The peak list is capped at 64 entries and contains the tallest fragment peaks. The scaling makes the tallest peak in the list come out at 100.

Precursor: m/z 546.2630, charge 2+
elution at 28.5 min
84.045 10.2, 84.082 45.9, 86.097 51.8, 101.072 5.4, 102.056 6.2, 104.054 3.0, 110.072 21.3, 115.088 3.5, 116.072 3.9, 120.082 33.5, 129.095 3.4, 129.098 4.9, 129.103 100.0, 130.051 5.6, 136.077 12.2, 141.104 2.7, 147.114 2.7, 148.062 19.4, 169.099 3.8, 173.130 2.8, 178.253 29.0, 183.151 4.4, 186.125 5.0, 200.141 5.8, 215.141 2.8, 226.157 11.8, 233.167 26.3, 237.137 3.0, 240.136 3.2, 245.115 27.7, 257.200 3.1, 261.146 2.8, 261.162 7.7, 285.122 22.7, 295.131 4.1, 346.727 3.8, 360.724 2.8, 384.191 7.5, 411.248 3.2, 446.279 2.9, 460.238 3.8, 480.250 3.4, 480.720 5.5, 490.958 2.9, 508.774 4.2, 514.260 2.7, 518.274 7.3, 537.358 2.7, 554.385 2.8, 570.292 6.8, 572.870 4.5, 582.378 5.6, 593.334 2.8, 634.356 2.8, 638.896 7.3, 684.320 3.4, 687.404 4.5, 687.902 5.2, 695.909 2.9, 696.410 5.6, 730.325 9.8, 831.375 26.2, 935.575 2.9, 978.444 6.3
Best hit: IFTC[Carbamidomethyl]SVVHE - almost certain
Modifications: carbamidomethylation on C4
Chemical formula: C48H74N12O15S
Theoretical neutral mass: 1090.5117 Da
Matched intensity: 41%
Bond coverage: 7 of 8
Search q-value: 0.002
Order taken from the database: S5-V6
Ion assignments:
148.062 y1
285.122 y2
384.191 y3
570.292 y5
730.325 y6
831.375 y7
978.444 y8
261.162 b2
130.051 y1-H2O
480.720 y8-H2O++
233.167 a2
84.045 imm E-H2O
86.097 imm L/I
102.056 imm E
110.072 imm H
120.082 imm F

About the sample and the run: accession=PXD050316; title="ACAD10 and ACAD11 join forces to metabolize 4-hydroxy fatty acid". The sample comes from Homo sapiens. The study examines how ACAD10 and ACAD11 metabolize 4-hydroxy fatty acids and how ACAD10 is internally cleaved during maturation. This dataset contains proteomic analysis of HA-tagged ACAD10 pulled down from HepG2 cells, used to map the internal cleavage site of ACAD10 by searching with trypsin or GluC (semi-specific) digestion settings. Recorded for this sample: material: cell lysate affinity pull-down; extract: anti-HA pull-down. Protein cleavage by Glu-C. How were the spectra acquired? On Orbitrap Fusion Lumos, using HCD.